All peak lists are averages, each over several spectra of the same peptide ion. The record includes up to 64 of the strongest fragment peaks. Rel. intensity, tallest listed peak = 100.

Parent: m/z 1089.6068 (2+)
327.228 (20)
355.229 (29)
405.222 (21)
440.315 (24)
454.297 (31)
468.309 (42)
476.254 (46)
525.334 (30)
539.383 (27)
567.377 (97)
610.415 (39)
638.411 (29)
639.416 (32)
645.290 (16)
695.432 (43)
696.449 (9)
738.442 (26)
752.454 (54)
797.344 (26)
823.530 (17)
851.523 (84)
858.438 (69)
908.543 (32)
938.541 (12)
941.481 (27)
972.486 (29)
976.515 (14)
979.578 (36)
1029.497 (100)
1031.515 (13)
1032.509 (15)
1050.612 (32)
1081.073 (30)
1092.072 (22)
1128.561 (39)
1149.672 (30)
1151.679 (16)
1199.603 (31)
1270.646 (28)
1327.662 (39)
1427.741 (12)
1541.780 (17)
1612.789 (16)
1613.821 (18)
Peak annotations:
- 405.222: y3 +MVR
- 476.254: y4 +A
- 858.438: y8
- 972.486: y9 +N
- 1029.497: y10 +G
- 1128.561: y11 +V
- 1199.603: y12 +A
- 1270.646: y13 +A
- 1327.662: y14 +G
- 976.515: y22(2+)
- 355.229: b4
- 468.309: b5 +L
- 567.377: b6 +V
- 638.411: b7 +A
- 695.432: b8 +G
- 752.454: b9 +G
- 851.523: b10 +V
- 908.543: b11 +G
- 979.578: b12 +A
- 1050.612: b13 +A
- 1149.672: b14 +V
- 327.228: a4
- 440.315: a5
- 539.383: a6
- 610.415: a7
- 823.530: a10
- 1081.073: parent-NH3(2+)
Putative IDs:
* ILAGLVAGGVGAAVGNPADVAMVR (confidence 99%)
Formula: C95H164N28O28S; Matched intensity: 76%; Bonds covered: 16 of 23; Order not fixed by the main ion series: A3-G4, P17-V20, M22-R24

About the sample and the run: Biological source: Zea mays. Fragmentation technique: CID.